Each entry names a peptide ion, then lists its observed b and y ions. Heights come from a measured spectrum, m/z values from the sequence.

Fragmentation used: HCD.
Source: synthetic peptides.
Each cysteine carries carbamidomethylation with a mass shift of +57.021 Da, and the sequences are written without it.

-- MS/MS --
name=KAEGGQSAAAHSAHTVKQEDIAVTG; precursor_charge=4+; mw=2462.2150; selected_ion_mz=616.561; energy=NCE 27
      idx   Ion m/z         I annotation
        1  177.0870        67        y2
        2  200.1394         1        b2
        3  276.1554         5        y3
        4  329.1819         1        b3
        5  504.7465         2     b11²⁺
        6  548.2625         7     b12²⁺
        7  583.7811         1     b13²⁺
        8  630.3135         2     b19³⁺
        9  652.3105         3     b14²⁺
       10  668.6558        14     b20³⁺
       11  702.8344         2     b15²⁺
       12  706.3505        19     b21³⁺
       13  729.3526         1        b8
       14  730.0295       100     b22³⁺
       15  752.3686        11     b16²⁺
       16  763.0524        58     b23³⁺
       17  816.4161         2     b17²⁺
       18  871.4268         2       b10
       19  944.9667         2     b19²⁺
       20 1002.4801         2     b20²⁺
       21 1094.5406         2     b22²⁺

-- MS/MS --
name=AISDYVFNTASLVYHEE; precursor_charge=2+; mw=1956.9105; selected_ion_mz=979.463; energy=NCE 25
      idx   Ion m/z         I annotation
        1  185.1284        18        b2
        2  272.1605         7        b3
        3  387.1874        18        b4
        4  414.1619        25        y3
        5  550.2507        29        b5
        6  577.2253        40        y4
        7  649.3192        34        b6
        8  676.2937        39        y5
        9  789.3777        14        y6
       10  796.3876        12        b7
       11  876.4098        34        y7
       12  887.4020         6     y15²⁺
       13  905.9360         3     b16²⁺
       14  910.4305         5        b8
       15  947.4469        31        y8
       16 1011.4782         6        b9
       17 1048.4945        30        y9
       18 1082.5153         3       b10
       19 1162.5375        55       y10
       20 1169.5474         3       b11
       21 1282.6313         3       b12
       22 1309.6060       100       y11
       23 1381.6998         3       b13
       24 1408.6743        31       y12
       25 1571.7377         7       y13
       26 1773.7966         7       y15

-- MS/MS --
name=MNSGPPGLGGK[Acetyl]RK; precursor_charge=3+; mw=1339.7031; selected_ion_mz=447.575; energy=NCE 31
      idx   Ion m/z         I annotation
        1  147.1128         3        y1
        2  246.0907        13        b2
        3  294.1848         4      y5²⁺
        4  333.1227         2        b3
        5  350.7269         3      y6²⁺
        6  379.2376         3      y7²⁺
        7  427.7640        31      y8²⁺
        8  476.2903       100      y9²⁺
        9  504.8011        28     y10²⁺
       10  530.3409         5        y4
       11  548.3171        36     y11²⁺
       12  587.3624        29        y5
       13  605.3386        21     y12²⁺
       14  700.4464         6        y6
       15  757.4679        17        y7
       16  854.5207        52        y8
       17  951.5734         6        y9
       18 1008.5949         3       y10

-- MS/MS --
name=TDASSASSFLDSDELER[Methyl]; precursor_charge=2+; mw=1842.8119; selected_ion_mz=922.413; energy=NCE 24
      idx   Ion m/z         I annotation
        1  189.1346         7        y1
        2  217.0819         7        b2
        3  288.1190        12        b3
        4  375.1510         9        b4
        5  431.2613         8        y3
        6  533.2202        27        b6
        7  620.2522        22        b7
        8  656.3068         7     y11²⁺
        9  762.3629        27        y6
       10  814.3759         8     y15²⁺
       11  877.3898        72        y7
       12  967.4367         8       b10
       13  990.4738        93        y8
       14 1137.5422        64        y9
       15 1224.5742        71       y10
       16 1311.6063       100       y11
       17 1382.6434        25       y12
       18 1469.6754        27       y13

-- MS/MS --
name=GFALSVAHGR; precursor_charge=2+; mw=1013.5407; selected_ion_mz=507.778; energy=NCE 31
      idx   Ion m/z         I annotation
        1  175.1190        25        y1
        2  205.0972        41        b2
        3  232.1404        10        y2
        4  270.1561         3      y5²⁺
        5  276.1343        65        b3
        6  313.6721        11      y6²⁺
        7  369.1993        15        y3
        8  370.2141        19      y7²⁺
        9  389.2183         4        b4
       10  405.7327        20      y8²⁺
       11  440.2365        36        y4
       12  476.2504         4        b5
       13  479.2669         4      y9²⁺
       14  539.3049        29        y5
       15  626.3369       100        y6
       16  646.3559         4        b7
       17  739.4210        34        y7
       18  810.4581        24        y8

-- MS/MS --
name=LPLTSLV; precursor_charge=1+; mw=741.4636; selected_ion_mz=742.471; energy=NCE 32
      idx   Ion m/z         I annotation
        1  211.1441       100        b2
        2  231.1703        17        y2
        3  324.2282        42        b3
        4  419.2500        18        y4
        5  425.2758        47        b4
        6  512.3079        61        b5
        7  625.3920        30        b6
        8  629.3868        30        y6

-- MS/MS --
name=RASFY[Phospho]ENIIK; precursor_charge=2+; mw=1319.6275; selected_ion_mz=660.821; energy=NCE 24
      idx   Ion m/z         I annotation
        1  147.1128        55        y1
        2  228.1455        51        b2
        3  260.1969        45        y2
        4  315.1775         4        b3
        5  373.2809         7        y3
        6  474.6842        20      b7²⁺
        7  487.3239        14        y4
        8  531.2263        25      b8²⁺
        9  587.7682         9      b9²⁺
       10  616.3665         8        y5
       11  834.3182        18        b6
       12  948.3611        50        b7
       13 1006.4645         4        y7
       14 1061.4452       100        b8
       15 1093.4966        55        y8
       16 1164.5337         4        y9
       17 1174.5293        77        b9

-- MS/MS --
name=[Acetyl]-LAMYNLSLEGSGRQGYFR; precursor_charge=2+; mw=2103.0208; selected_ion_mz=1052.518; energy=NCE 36
      idx   Ion m/z         I annotation
        1  175.1190        44        y1
        2  227.1390       100        b2
        3  322.1874         7        y2
        4  358.1795        92        b3
        5  485.2507         4        y3
        6  514.2570        57      y9²⁺
        7  521.2429        36        b4
        8  542.2722        12        y4
        9  578.7783         3     y10²⁺
       10  635.2858        14        b5
       11  670.3307        17        y5
       12  678.8364         7     y12²⁺
       13  735.3784         9     y13²⁺
       14  748.3698        19        b6
       15  792.3999         6     y14²⁺
       16  835.4019         5        b7
       17  873.9315         8     y15²⁺
       18  883.4533         2        y7
       19  939.4518         7     y16²⁺
       20  974.9703         7     y17²⁺
       21 1027.5068        13        y9
       22 1156.5494         2       y10
       23 1269.6334         3       y11
       24 1356.6655         6       y12
       25 1434.7046         6       b13
       26 1583.7925         2       y14
       27 1929.9164         2       b17
       28 1948.9333         2       y17

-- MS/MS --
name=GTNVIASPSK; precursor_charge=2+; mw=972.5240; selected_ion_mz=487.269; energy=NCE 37
      idx   Ion m/z         I annotation
        1  147.1128        13        y1
        2  159.0764        11        b2
        3  234.1448        18        y2
        4  273.1194        23        b3
        5  331.1976       100        y3
        6  372.1878        10        b4
        7  418.2296        45        y4
        8  485.2718         1        b5
        9  489.2667        51        y5
       10  602.3508        71        y6
       11  701.4192        14        y7
       12  815.4622         8        y8